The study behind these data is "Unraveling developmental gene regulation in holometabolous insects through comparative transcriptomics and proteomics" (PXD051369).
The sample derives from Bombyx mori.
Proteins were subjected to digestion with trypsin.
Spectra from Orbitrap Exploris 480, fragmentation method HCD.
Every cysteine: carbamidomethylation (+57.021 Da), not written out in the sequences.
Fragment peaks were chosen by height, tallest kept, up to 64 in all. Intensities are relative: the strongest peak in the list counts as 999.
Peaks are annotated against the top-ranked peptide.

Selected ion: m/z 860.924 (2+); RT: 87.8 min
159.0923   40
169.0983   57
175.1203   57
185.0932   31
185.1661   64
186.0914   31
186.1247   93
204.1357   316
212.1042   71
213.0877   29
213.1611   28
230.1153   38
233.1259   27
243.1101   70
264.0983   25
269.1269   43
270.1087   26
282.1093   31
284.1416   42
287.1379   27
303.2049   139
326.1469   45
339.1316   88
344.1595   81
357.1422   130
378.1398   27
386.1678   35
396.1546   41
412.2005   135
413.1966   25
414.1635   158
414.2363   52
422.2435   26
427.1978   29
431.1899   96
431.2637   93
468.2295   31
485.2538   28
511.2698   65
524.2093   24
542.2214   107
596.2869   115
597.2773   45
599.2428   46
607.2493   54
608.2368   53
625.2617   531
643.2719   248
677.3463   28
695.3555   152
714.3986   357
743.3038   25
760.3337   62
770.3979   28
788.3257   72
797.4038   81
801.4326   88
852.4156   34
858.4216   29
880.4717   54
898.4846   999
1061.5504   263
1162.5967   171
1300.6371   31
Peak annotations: 898.4846 is y8; 714.3986 is y6; 204.1357 is y2; 1061.5504 is y9; 643.2719 is b7-NH3; 1162.5967 is y10; 414.1635 is b5-NH3; 695.3555 is PSPWQV internal; 303.2049 is y3; 412.2005 is PWQ internal; 357.1422 is b4-NH3; 596.2869 is PSPWQ internal; 542.2214 is b6-NH3; 431.1899 is b5; 431.2637 is y4; 186.1247 is y2-H2O; 801.4326 is y7; 344.1595 is TGGQ internal; 212.1042 is QT-H2O internal; 243.1101 is GGQ internal; 511.2698 is PWQV internal; 880.4717 is y8-H2O; 414.2363 is y4-NH3; 269.1269 is GQT-H2O internal; 284.1416 is PW internal; 159.0923 is immonium W; 230.1153 is QT internal; 852.4156 is p-NH3 2+; 185.0932 is PS internal; 468.2295 is PSPW internal; 287.1379 is GQT internal
Candidates, best first:
  QSTGGQTYPSPWQVGK - 0.80
  QTSGGQTYPSPWQVGK - 0.20
The peaks leave doubt about the order of one residue pair.